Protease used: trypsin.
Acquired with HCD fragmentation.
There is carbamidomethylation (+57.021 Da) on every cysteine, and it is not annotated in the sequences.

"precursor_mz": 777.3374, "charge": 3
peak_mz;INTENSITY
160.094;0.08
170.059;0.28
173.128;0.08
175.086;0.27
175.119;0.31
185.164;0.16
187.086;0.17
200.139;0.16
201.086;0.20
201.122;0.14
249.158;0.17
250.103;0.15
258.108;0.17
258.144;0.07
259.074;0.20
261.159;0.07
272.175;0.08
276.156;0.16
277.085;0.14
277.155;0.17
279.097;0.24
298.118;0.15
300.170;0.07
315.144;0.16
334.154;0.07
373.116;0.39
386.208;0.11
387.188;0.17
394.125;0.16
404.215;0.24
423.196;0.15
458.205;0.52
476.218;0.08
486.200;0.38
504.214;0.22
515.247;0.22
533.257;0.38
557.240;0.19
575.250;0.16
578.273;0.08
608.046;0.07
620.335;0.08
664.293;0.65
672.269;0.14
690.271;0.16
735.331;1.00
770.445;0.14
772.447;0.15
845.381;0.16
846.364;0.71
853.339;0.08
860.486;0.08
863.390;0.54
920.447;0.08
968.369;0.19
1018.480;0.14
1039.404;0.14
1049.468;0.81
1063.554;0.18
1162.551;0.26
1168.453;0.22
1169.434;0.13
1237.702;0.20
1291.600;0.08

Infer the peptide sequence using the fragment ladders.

Given a precursor m/z of 777.3374 and a charge of 3+, the neutral mass equals 2328.990 Da.

y ions in order from the C-terminus, measured from water plus a proton (19.018):
y2 276.156: +257.138 = a gap consistent with E + K, or R + T
y3 404.215: +128.059 = Q
y4 533.257: +129.042 = E
y5 664.293: +131.036 = M
y6 735.331: +71.038 = A
y7 863.390: +128.059 = Q
y8 1049.468: +186.078 = W
y9 1162.551: +113.083 = L/I
y10 1291.600: +129.049 = E
Subtract the last y ion from the whole peptide (MH+): 1038.40 = an unread stretch

Reading the b ions from the N-terminus, with a proton (1.007) as the start:
b2 277.085: +276.078 = a gap consistent with E + M(+15.99)
b4 504.214: +227.129 = a gap consistent with A + R, or L/I + N, or Q + V
b5 575.250: +71.036 = A
b6 690.271: +115.021 = D
b7 853.339: +163.068 = Y
b8 968.369: +115.030 = D
b9 1039.404: +71.035 = A
b10 1168.453: +129.049 = E

From these steps alone: [276.078][227.129]ADYDAELWQAMEQ[257.138]. Each L may be isoleucine.

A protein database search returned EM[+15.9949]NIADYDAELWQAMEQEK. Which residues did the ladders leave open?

EM[+15.9949] accounts for the 276.078 gap (calc. 276.078).
NI accounts for the 227.129 gap (calc. 227.127).
EK accounts for the 257.138 gap (calc. 257.138).
Its calculated mass is 2328.988 Da, and the precursor gives 2328.990.

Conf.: 99%
Fragment annotation: 201.086 (int. AE) | 258.108 (int. EQ) | 258.144 (y2-H2O+) | 259.074 (b2-H2O+) | 272.175 (int. LW-CO) | 276.156 (y2+) | 277.085 (b2+) | 279.097 (int. DY) | 300.170 (int. LW) | 315.144 (int. WQ) | 373.116 (b3-H2O+) | 386.208 (y3-H2O+) | 387.188 (y3-NH3+) | 394.125 (int. DYD) | 404.215 (y3+) | 423.196 (y7-H2O++) | 476.218 (a4+) | 486.200 (b4-H2O+) | 504.214 (b4+) | 515.247 (y4-H2O+) | 533.257 (y4+) | 557.240 (b5-H2O+) | 575.250 (b5+) | 664.293 (y5+) | 672.269 (b6-H2O+) | 690.271 (b6+) | 735.331 (y6+) | 845.381 (y7-H2O+) | 846.364 (y7-NH3+) | 853.339 (b7+) | 863.390 (y7+) | 968.369 (b8+) | 1039.404 (b9+) | 1049.468 (y8+) | 1162.551 (y9+) | 1168.453 (b10+) | 1291.600 (y10+)